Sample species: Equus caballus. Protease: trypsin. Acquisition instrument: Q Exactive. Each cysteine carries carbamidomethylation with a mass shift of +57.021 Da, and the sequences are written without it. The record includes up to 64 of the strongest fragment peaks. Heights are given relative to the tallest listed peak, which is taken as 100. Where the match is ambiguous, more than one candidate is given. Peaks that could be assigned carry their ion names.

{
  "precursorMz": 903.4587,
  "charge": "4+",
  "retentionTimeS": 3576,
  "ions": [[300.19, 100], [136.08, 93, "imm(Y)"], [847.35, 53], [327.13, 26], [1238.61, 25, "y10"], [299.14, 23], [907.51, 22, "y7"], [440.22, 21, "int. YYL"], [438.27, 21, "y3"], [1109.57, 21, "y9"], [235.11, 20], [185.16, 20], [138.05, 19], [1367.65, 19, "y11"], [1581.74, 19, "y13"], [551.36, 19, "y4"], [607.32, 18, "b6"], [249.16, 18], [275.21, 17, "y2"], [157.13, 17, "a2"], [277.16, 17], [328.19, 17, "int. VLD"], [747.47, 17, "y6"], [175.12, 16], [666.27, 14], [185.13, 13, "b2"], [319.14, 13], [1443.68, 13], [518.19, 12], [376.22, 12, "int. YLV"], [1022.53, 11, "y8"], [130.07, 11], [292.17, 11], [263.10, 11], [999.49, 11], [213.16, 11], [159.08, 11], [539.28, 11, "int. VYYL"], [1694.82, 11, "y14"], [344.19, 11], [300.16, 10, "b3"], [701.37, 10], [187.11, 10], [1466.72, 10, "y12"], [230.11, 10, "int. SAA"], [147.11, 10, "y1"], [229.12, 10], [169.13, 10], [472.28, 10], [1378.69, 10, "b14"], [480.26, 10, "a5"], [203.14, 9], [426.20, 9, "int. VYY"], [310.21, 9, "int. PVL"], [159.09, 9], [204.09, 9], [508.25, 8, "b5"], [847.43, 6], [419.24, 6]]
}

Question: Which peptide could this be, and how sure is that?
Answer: {"IADAHVDKAESAAVYYLVLDVEESDCPVLYKK": "almost certain"}